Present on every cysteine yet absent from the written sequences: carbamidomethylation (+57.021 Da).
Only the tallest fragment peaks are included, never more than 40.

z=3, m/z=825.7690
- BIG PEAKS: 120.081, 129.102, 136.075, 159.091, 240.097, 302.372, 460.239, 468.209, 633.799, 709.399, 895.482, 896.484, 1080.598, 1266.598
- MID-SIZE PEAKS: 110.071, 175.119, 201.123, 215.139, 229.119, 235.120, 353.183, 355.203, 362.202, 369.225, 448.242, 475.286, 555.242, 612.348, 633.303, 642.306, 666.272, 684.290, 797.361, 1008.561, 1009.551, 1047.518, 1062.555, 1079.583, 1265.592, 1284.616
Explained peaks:
y3+ +SQK	362.202
y4+ +L	475.286
y5+ +H	612.348
y6+ +P	709.399
y6++	355.203
y7+ +W	895.482
y7++	448.242
y8+ +I	1008.561
y9+ +A	1079.583
b2+ +(-17.03)-QQ	240.097
b3+ +L	353.183
b4+ +D	468.209
b5+ +S	555.242
b6+ +E	684.290
b7+ +L	797.361
b11++	642.306
y1-H2O+	129.102
y9-NH3+	1062.555
b6-H2O+	666.272
b11-H2O+	1265.592
b11-NH3+	1266.598
b11-H2O++	633.303
b11-NH3++	633.799
internal LS	201.123
internal TL	215.139
internal LD	229.119
internal PH	235.120
imm(H)	110.071
imm(W)	159.091
y7+ 13C	896.484
y8+ 13C	1009.551
Plausible peptides:
- (-17.03)-QQLDSELQKETLAIWPHLSQK | high
Calculated mass: 2474.2805 Da
Intensity explained: 77%
Bond coverage: 14 of 20
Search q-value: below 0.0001
Observed mass: 2474.285 Da

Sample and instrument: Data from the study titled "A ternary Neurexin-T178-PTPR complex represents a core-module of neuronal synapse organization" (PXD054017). Organisms in this study: Mus musculus and Rattus norvegicus. The sample: material: brain membrane fraction; treatment: none (input membranes); method: Q Exactive HF-X, HCD top25. Protease used: trypsin. Ion dissociation was performed by HCD.